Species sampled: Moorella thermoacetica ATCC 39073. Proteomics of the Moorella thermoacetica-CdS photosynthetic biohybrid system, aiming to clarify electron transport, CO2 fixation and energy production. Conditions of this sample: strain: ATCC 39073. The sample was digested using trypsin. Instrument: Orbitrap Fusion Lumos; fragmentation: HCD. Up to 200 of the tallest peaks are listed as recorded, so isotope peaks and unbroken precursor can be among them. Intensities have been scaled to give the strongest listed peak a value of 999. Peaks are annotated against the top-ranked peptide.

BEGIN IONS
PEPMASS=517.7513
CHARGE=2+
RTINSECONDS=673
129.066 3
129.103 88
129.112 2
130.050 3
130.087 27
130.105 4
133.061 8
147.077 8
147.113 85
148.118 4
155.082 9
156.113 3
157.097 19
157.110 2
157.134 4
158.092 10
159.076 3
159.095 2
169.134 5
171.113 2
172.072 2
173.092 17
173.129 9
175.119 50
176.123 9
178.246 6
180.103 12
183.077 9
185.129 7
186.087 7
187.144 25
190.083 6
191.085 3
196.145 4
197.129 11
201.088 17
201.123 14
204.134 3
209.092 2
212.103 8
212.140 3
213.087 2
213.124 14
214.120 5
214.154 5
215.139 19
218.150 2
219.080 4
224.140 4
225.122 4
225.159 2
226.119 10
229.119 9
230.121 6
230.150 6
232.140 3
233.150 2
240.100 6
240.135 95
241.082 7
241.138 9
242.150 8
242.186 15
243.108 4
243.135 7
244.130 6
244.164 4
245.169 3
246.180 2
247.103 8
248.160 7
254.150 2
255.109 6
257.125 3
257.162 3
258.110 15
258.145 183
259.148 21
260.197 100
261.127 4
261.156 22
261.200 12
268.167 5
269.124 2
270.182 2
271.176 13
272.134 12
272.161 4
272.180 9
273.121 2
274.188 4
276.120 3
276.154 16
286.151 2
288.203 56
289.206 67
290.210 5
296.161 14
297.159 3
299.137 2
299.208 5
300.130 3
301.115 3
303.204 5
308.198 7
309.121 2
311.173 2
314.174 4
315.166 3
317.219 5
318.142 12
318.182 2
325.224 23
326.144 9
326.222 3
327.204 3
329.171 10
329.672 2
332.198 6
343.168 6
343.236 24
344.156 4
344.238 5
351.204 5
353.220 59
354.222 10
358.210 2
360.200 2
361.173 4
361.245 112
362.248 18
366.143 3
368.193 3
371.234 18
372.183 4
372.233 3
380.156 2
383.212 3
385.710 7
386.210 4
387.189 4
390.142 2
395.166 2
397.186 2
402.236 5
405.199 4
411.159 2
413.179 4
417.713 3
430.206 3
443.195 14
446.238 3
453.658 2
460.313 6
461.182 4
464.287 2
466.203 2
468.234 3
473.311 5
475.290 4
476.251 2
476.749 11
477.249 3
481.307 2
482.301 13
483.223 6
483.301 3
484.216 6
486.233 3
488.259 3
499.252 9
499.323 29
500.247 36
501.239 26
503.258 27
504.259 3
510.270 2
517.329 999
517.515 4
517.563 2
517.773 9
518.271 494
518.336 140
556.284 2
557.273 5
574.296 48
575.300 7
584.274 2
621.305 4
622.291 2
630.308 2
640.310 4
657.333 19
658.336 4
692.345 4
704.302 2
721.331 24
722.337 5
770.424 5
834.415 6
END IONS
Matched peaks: y1-H2O = 129.103, y1 = 147.113, y6 = 574.296, y1-NH3 = 130.087, y5 = 503.258, y7 = 721.331, y2 = 261.156, y7-CH4SO = 657.333, b2 = 201.088, a2 = 173.092, b3-H2O = 296.161, b4-H2O = 443.195, y7-CH4SO++ = 329.171, b2-H2O = 183.077, y6 isotope = 575.300, y8-CH4SO++ = 385.710, y8 = 834.415, y2-NH3 = 244.130, y7 isotope = 722.337, y6-NH3 = 557.273, y7++ = 361.173, y1 isotope = 148.118, y8-CH4SO++ isotope = 386.210, b3 = 314.174, y7-CH4SO isotope = 658.336, y5 isotope = 504.259, y5-NH3 = 486.233, y8++ = 417.713, y4 = 446.238, y3-NH3 = 315.166, y7-CH4SO++ isotope = 329.672, y7-NH3 = 704.302
Assignment: EALM[Oxidation]AGNANK
Estimated probability: 0.99
Mods: oxidation on M4
Intensity explained: 13%
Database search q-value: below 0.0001
Precursor neutral mass: 1033.488 Da
Order not fixed by the main ion series: E1-A2, N7-A8